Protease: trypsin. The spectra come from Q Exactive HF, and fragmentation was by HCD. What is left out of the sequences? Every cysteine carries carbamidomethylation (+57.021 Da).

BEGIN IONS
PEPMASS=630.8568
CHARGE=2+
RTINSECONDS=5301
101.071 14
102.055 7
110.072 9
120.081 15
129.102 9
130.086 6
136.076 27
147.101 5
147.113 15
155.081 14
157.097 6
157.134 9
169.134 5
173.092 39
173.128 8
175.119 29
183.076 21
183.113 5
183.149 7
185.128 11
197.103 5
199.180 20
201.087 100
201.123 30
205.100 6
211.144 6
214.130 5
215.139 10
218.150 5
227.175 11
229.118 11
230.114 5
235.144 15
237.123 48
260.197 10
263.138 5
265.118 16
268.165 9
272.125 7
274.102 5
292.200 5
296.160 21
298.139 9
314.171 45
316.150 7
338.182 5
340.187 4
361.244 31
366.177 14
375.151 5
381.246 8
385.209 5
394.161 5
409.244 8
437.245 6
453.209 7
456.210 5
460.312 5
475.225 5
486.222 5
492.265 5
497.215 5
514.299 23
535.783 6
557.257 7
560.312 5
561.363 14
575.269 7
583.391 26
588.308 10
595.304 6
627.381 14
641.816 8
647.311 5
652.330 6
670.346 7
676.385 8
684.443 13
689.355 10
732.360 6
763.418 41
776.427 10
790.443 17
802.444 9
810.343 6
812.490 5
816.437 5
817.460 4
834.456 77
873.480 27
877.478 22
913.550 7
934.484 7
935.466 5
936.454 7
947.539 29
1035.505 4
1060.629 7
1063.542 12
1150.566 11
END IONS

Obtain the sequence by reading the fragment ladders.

The precursor appears at m/z 630.8568 with charge 2+; its neutral mass is 1259.699 Da.

y series, C-terminal residue first, counted from water plus a proton (19.018):
y1 147.113: +128.095 = K
y2 260.197: +113.084 = L/I
y3 361.244: +101.047 = T
y4 460.312: +99.068 = V
y5 561.363: +101.051 = T
y6 676.385: +115.022 = D
y7 763.418: +87.033 = S
y8 834.456: +71.038 = A
y9 947.539: +113.083 = L/I
y10 1060.629: +113.090 = L/I
Gap between the last y ion and the whole peptide (MH+): 200.08 = perhaps A + E (order unknown)

b ladder as read from the N-terminus, with a proton (1.007) as the base:
b2 201.087: +200.080 = perhaps A + E (order unknown)
b3 314.171: +113.084 = L/I

That gives (200.080 Da)LLASDTVTLK; these steps do not settle the rest. Each L may be isoleucine.

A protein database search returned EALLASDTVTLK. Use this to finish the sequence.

200.080 Da is EA, whose residues add up to 200.080.
Peptide mass: 1259.697 Da (calculated).

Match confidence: 99%
Fragment ions: 102.055 = a1+; 129.102 = y1-H2O+; 130.086 = y1-NH3+; 147.113 = y1+; 173.092 = a2+; 183.076 = b2-H2O+; 201.087 = b2+; 260.197 = y2+; 274.102 = internal ASD; 296.160 = b3-H2O+; 298.139 = internal DTV-H2O; 314.171 = b3+; 316.150 = internal DTV; 361.244 = y3+; 375.151 = internal ASDT; 409.244 = b4-H2O+; 460.312 = y4+; 561.363 = y5+; 676.385 = y6+; 763.418 = y7+; 816.437 = y8-H2O+; 834.456 = y8+; 947.539 = y9+; 1060.629 = y10+